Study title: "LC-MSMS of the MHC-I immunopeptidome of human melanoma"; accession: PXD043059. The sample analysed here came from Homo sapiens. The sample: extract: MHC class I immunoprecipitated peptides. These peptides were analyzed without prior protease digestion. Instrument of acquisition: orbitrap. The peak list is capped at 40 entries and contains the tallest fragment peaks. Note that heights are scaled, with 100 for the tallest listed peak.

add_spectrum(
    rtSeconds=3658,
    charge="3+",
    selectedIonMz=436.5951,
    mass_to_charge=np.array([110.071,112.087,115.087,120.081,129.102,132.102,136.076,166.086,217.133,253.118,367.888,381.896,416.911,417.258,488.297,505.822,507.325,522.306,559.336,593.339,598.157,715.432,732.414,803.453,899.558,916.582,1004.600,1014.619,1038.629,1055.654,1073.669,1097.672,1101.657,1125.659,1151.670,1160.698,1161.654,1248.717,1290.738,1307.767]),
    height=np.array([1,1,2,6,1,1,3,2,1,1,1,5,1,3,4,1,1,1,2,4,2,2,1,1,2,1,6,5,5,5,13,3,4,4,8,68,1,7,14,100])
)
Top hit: unidentified